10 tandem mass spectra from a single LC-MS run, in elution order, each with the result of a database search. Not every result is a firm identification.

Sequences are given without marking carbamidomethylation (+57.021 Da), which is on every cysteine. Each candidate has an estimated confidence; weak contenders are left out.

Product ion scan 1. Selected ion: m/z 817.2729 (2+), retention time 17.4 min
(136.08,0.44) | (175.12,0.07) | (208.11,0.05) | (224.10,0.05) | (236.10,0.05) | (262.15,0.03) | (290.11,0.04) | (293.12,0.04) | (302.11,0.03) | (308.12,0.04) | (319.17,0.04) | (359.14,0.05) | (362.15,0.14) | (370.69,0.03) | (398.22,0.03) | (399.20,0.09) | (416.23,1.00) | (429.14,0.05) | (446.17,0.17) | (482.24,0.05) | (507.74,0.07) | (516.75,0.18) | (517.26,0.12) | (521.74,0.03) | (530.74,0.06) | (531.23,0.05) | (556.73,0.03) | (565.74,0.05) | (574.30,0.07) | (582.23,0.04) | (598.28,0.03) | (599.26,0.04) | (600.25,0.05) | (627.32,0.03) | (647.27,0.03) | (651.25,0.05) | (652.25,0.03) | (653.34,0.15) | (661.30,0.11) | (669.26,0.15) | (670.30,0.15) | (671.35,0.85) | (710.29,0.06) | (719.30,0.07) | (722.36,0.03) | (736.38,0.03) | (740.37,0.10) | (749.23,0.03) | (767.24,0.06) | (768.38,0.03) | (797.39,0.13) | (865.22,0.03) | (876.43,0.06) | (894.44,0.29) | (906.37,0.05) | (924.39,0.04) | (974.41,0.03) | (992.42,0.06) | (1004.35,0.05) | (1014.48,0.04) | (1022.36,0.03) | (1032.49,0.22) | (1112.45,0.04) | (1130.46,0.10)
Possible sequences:
- SGYS(ph)S(ph)PGS(ph)PGTPGSR 95%
Modifications: phosphorylation on S4, phosphorylation on S5 and phosphorylation on S8
Formula: C57H91N18O32P3
From protein: Microtubule-associated protein tau (Mapt, P10637)
Interpreted peaks: 136.08 [immonium Y], 175.12 [y1], 262.15 [y2], 290.11 [b3-H2O], 308.12 [b3], 319.17 [y3], 370.69 [y8-H3PO4 2+], 398.22 [y4-H2O], 399.20 [y4-NH3], 416.23 [y4], 574.30 [y6], 653.34 [y7-H2O], 671.35 [y7], 740.37 [y8-H3PO4], 797.39 [y9-H3PO4], 865.22 [b8-H3PO4], 894.44 [y10-H3PO4], 974.41 [y10-H2O], 992.42 [y10]

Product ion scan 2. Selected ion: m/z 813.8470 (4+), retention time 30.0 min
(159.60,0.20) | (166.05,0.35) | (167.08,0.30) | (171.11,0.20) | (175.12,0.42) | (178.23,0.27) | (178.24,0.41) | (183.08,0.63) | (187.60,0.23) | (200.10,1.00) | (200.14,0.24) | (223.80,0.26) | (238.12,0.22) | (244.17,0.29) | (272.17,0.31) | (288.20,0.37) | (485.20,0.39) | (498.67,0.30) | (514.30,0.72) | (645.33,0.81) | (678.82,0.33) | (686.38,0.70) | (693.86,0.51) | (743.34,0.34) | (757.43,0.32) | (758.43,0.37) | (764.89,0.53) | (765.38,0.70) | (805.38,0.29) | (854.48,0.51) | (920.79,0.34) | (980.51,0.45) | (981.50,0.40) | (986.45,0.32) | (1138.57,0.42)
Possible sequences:
- AQPSDNAPEKGNKS(ph)PS(ph)PPPDGS(ph)PAATPEIR 65%
- AQPS(ph)DNAPEKGNKSPS(ph)PPPDGS(ph)PAATPEIR 10%
- AQPS(ph)DNAPEKGNKS(ph)PSPPPDGS(ph)PAATPEIR 10%
The site of the modification is ambiguous.
From protein: Myc box-dependent-interacting protein 1 (Bin1, O08539)
Interpreted peaks (best match): 175.12 [y1], 183.08 [b2-NH3], 200.10 [b2], 288.20 [y2], 485.20 [internal-PSDNA], 514.30 [y4], 645.33 [y13-H3PO4 2+], 686.38 [y6], 693.86 [y14-H3PO4 2+], 757.43 [y7], 854.48 [y8], 980.51 [y10-H3PO4]

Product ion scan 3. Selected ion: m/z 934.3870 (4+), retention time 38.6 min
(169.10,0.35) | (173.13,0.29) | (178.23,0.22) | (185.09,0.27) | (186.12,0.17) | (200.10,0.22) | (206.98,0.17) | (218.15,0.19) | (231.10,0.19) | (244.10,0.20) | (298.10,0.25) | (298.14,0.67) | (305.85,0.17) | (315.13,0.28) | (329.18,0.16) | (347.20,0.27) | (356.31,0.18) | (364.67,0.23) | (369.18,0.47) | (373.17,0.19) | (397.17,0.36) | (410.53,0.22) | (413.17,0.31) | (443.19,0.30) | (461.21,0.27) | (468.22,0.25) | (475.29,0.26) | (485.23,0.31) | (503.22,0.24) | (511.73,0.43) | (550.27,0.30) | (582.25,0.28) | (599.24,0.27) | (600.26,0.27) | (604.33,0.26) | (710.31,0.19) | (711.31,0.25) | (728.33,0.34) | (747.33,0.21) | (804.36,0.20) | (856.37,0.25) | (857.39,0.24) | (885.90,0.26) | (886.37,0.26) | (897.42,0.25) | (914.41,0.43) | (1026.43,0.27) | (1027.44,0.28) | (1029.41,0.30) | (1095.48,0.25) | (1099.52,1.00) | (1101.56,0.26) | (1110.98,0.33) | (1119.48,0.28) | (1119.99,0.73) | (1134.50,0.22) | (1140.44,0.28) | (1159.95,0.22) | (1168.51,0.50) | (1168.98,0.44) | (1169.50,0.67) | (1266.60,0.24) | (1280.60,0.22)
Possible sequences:
- QADVADQQTTELPAENGETENQS(ph)PAS(ph)EEEKEAK with an M+1 precursor 70%
- QADVADQQTTELPAENGET(ph)ENQSPAS(ph)EEEKEAK with an M+1 precursor 10%
- QADVADQQTT(ph)ELPAENGETENQSPAS(ph)EEEKEAK with an M+1 precursor 5%
The site of the modification is ambiguous.
From protein: Non-histone chromosomal protein HMG-14 (Hmgn1, P18608)
Interpreted peaks (best match): 200.10 [b2], 218.15 [y2], 298.10 [b3-NH3], 298.14 [internal-PAE], 315.13 [b3], 329.18 [y3-H2O], 347.20 [y3], 397.17 [b4-NH3], 468.22 [b5-NH3], 475.29 [y4], 485.23 [b5], 550.27 [y10-H3PO4 2+], 582.25 [b6-H2O], 600.26 [b6], 604.33 [y5], 710.31 [b7-H2O], 711.31 [b7-H2O 13C], 728.33 [b7], 856.37 [b8], 1029.41 [y8], 1099.52 [y10-H3PO4], 1159.95 [y20-H2O 2+], 1169.50 [b11-H2O]

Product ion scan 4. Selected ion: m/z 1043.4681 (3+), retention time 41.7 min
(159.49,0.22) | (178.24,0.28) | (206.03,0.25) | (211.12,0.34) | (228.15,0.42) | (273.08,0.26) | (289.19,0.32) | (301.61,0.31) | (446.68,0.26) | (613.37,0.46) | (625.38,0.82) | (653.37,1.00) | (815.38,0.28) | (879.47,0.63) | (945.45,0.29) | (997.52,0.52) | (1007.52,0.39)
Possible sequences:
- ARPSQLPEQSS(ph)SAQQNGSVSDIS(ph)PVQAAK with an M+1 precursor 25%
- ARPSQLPEQSSS(ph)AQQNGSVSDIS(ph)PVQAAK with an M+1 precursor 20%
- ARPSQLPEQS(ph)SSAQQNGSVSDIS(ph)PVQAAK with an M+1 precursor 15%
- ARPSQLPEQSSSAQQNGS(ph)VSDIS(ph)PVQAAK with an M+1 precursor 15%
The site of the modification is ambiguous.
Interpreted peaks (best match): 211.12 [b2-NH3], 228.15 [b2], 289.19 [y3], 613.37 [y6], 625.38 [a6], 653.37 [b6], 879.47 [b8], 997.52 [y10-H3PO4], 1007.52 [b9]

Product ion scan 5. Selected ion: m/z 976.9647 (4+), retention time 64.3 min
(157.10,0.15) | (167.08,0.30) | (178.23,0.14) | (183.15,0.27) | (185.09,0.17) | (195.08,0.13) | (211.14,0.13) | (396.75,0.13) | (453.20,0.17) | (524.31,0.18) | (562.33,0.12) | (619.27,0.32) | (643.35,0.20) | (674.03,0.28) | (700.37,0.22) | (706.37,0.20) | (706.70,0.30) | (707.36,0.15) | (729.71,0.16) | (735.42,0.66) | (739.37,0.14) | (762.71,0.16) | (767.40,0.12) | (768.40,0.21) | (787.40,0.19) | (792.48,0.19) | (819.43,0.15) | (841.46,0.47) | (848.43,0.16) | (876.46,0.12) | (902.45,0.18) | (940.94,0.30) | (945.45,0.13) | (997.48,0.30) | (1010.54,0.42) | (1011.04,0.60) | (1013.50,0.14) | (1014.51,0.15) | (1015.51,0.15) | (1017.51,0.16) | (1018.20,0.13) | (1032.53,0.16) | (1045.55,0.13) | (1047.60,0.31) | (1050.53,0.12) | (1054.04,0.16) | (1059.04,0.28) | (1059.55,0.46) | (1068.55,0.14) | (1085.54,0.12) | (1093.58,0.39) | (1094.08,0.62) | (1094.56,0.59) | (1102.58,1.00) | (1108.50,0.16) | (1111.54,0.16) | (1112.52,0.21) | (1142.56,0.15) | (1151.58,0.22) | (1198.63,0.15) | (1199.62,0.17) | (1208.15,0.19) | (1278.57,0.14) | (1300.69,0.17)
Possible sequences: no peptide assigned

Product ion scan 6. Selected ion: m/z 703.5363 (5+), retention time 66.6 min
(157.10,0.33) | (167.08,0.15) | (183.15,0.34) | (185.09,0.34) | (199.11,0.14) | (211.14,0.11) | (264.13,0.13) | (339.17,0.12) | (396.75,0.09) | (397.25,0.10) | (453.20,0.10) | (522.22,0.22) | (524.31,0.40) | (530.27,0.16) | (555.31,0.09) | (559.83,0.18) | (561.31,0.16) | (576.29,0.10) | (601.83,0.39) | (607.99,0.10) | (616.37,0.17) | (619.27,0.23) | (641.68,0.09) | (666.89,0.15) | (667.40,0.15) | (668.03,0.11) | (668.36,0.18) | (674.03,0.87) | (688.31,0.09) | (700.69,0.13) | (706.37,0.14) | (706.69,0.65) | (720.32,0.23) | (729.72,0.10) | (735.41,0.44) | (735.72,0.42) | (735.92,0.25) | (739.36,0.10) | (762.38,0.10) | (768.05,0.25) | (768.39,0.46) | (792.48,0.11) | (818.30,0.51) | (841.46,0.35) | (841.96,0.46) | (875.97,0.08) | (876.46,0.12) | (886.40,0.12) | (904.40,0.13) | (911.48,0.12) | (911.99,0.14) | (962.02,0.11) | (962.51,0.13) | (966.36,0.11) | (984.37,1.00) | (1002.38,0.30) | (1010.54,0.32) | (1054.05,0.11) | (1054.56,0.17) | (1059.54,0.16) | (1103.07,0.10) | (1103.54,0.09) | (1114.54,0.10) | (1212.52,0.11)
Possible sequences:
- TPS(ph)PPEEPSPLPSPTAS(ph)PN(deam)HTLAPASPAPVRPR 90%
Modifications: phosphorylation on S3, phosphorylation on S17 and deamidation on N19
Formula: C148H235N41O54P2
Interpreted peaks: 157.10 [internal-PS-CO], 167.08 [internal-PS-H2O], 183.15 [internal-PL-CO], 185.09 [internal-PS], 199.11 [b2], 211.14 [internal-PL], 396.75 [y7 2+], 453.20 [internal-PPEE], 524.31 [y10 2+], 559.83 [y11 2+], 561.31 [y16 3+], 616.37 [y12 2+], 666.89 [y13 2+], 667.40 [y13 2+ 13C], 706.69 [y20 3+], 720.32 [b7-H3PO4], 768.05 [y22 3+], 768.39 [y22 3+ 13C], 792.48 [y7], 818.30 [b7], 841.46 [y16 2+], 841.96 [y16 2+ 13C], 875.97 [y17-H3PO4 2+], 904.40 [b9-H3PO4], 962.02 [y19-H3PO4 2+], 984.37 [b9-H2O], 1002.38 [b9], 1010.54 [y20-H3PO4 2+], 1054.05 [y21-H3PO4 2+], 1054.56 [y21-H3PO4 2+ 13C], 1059.54 [y20 2+], 1114.54 [b11-H3PO4], 1212.52 [b11]

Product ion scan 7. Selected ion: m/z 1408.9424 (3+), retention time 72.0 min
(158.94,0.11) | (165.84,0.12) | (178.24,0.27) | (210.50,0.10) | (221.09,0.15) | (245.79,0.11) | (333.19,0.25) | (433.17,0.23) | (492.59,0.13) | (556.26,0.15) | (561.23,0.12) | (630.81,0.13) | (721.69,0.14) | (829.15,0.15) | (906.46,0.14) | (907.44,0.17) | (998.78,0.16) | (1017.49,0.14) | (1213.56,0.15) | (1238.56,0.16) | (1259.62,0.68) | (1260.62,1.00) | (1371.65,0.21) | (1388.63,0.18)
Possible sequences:
- YGTELNQGDMKPPSYDS(ph)DEGNETEVQPQQNSQLMWK with an M+1 precursor 15%
- YGTELNQGDMKPPS(ph)YDSDEGNETEVQPQQNSQLMWK with an M+1 precursor 15%
- YGTELNQGDMKPPSY(ph)DSDEGNETEVQPQQNSQLMWK with an M+1 precursor 10%
- YGTELNQGDMKPPSYDSDEGNET(ph)EVQPQQNSQLMWK with an M+1 precursor 10%
The site of the modification is ambiguous.
Interpreted peaks (best match): 221.09 [b2], 333.19 [y2], 433.17 [b4-H2O], 906.46 [y7], 1017.49 [y8-NH3], 1259.62 [y10], 1260.62 [y10 13C]

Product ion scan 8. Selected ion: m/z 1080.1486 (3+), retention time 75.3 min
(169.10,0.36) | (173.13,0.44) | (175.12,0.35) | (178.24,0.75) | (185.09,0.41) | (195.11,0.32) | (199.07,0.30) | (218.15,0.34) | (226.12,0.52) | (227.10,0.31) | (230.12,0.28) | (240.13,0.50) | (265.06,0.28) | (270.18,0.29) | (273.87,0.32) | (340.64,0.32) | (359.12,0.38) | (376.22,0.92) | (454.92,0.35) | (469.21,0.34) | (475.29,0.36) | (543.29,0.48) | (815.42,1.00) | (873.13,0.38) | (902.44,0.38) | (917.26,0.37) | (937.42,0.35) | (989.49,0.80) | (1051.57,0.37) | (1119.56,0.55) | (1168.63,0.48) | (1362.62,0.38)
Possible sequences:
- TVPS(ph)PPIS(ph)PQALVEGENDEQSSPDQVSAAK with an M+1 precursor 45%
- T(ph)VPS(ph)PPISPQALVEGENDEQSSPDQVSAAK with an M+1 precursor 5%
The site of the modification is ambiguous.
Interpreted peaks (best match): 173.13 [a2], 218.15 [y2], 270.18 [a3], 359.12 [internal-END], 376.22 [y4], 475.29 [y5], 815.42 [y8], 989.49 [y10]

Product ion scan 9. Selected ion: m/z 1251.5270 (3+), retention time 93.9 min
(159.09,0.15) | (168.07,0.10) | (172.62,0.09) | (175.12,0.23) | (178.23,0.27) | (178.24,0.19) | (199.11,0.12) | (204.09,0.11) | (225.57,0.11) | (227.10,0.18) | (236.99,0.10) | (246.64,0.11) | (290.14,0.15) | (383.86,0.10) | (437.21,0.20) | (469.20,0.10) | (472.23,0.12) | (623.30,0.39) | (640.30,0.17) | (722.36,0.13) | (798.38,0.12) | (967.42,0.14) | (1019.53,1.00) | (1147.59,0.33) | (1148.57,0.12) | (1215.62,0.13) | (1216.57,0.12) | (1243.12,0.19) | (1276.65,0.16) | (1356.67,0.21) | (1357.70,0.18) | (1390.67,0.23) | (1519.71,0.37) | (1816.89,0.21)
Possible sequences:
- AES(ph)TS(ph)SISSTNSLSAATT(ph)PTVENEQPSLVWFDR 10%
- AEST(ph)S(ph)SISSTNSLSAATT(ph)PTVENEQPSLVWFDR 10%
- AES(ph)T(ph)SSISSTNSLSAATT(ph)PTVENEQPSLVWFDR 5%
The site of the modification is ambiguous.
Interpreted peaks (best match): 159.09 [immonium W], 175.12 [y1], 199.11 [internal-PT], 290.14 [y2], 437.21 [y3], 469.20 [internal-NEQP], 623.30 [y4], 722.36 [y5], 1019.53 [y8], 1147.59 [y9], 1215.62 [y22-H3PO4 2+], 1276.65 [y10], 1390.67 [y11], 1519.71 [y12], 1816.89 [y15]

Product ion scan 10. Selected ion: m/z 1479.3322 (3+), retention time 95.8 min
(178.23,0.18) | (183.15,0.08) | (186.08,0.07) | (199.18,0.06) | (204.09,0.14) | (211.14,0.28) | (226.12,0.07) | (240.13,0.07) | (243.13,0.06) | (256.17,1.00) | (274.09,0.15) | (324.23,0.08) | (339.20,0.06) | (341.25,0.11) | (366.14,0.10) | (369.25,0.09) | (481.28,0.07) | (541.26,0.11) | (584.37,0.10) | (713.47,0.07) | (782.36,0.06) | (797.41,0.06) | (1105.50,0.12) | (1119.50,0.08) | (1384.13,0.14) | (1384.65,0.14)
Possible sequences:
- AALIPAGLSDGQFYS(ph)PPESEAGSEEEAEEKQES(ph)EKPLLEL with an M+1 precursor 15%
- AALIPAGLSDGQFYS(ph)PPESEAGS(ph)EEEAEEKQESEKPLLEL with an M+1 precursor 10%
- AALIPAGLSDGQFYS(ph)PPES(ph)EAGSEEEAEEKQESEKPLLEL with an M+1 precursor 10%
- AALIPAGLS(ph)DGQFYS(ph)PPESEAGSEEEAEEKQESEKPLLEL with an M+1 precursor 5%
The site of the modification is ambiguous.
Interpreted peaks (best match): 226.12 [internal-PAG], 243.13 [y2-H2O], 256.17 [b3], 324.23 [internal-LIP], 339.20 [internal-IPAG], 341.25 [a4], 369.25 [b4], 541.26 [internal-PAGLSD], 584.37 [y5], 1384.13 [y24 2+]

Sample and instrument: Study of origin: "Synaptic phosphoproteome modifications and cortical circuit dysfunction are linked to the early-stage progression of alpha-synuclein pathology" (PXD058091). The biological source of the sample is Mus musculus. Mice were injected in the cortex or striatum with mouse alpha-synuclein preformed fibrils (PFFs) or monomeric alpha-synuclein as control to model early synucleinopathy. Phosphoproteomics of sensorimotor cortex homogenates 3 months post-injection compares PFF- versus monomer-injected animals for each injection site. Cortex homogenized in ammonium bicarbonate with inhibitors, acetone precipitated, reduced/alkylated (iodoethanol), barocycler trypsin digestion, C18 desalting, PolyMAC phosphopeptide enrichment; nanoLC C18 160-min gradient, Orbitrap Fusion Lumos DDA HCD. Protein cleavage by trypsin. Peptides were fragmented with HCD and the spectra were recorded on Orbitrap Fusion Lumos.